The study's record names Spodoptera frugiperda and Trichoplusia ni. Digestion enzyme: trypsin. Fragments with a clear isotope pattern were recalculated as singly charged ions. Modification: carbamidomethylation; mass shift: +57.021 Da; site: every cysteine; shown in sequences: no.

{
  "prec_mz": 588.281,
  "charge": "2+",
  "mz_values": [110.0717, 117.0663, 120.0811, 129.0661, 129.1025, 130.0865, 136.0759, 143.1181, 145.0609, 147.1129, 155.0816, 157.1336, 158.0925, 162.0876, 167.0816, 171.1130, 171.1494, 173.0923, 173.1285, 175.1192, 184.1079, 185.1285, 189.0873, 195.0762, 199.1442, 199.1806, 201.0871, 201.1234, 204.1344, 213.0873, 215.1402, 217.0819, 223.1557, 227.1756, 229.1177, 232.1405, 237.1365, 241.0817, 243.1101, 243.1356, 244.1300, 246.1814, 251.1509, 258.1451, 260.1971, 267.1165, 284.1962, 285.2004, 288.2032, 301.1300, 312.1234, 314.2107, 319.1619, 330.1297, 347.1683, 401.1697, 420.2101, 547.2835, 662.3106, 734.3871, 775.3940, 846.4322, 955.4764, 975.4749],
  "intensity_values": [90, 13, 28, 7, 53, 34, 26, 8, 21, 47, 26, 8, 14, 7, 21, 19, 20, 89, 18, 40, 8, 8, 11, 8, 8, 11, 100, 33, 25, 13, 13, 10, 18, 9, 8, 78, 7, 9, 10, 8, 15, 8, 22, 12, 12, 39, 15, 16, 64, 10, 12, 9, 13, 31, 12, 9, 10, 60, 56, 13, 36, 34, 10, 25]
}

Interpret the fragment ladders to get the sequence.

With m/z 588.281 and charge 2+, the precursor has a neutral mass of 1174.547 Da.

y ladder, starting at 19.018 for water plus a proton, read from the C-terminus:
y1 175.1192: +156.1014 = R
y2 232.1405: +57.0213 = G
y3 347.1683: +115.0278 = D
y5 547.2835: +200.1152 = tentatively L/I + S, or T + V, order unknown
y6 662.3106: +115.0271 = D
y7 775.3940: +113.0834 = L/I
y8 846.4322: +71.0382 = A
y9 975.4749: +129.0427 = E
From the last y ion to the intact peptide (MH+): 200.08 = tentatively A + E, order unknown

b series, N-terminal end first, starting from the mass of a proton (1.007):
b2 201.0871: +200.0798 = tentatively A + E, order unknown
b3 330.1297: +129.0426 = E
b4 401.1697: +71.0400 = A

So far the sequence reads (200.0798 Da)EALD(200.1152 Da)DGR, with masses in place of the unread parts. L is written for L/I.

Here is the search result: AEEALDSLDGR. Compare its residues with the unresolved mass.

AE weighs 200.080, for the gap of 200.0798.
SL weighs 200.116, for the gap of 200.1152.
Total: 1174.547 Da calculated, 1174.547 Da from the precursor.

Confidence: very strong
Peak identities:
158.0925: y1-NH3+
173.0923: a2+
175.1192: y1+
201.0871: b2+
232.1405: y2+
330.1297: b3+
347.1683: y3+
401.1697: b4+
547.2835: y5+
662.3106: y6+
775.3940: y7+
846.4322: y8+
975.4749: y9+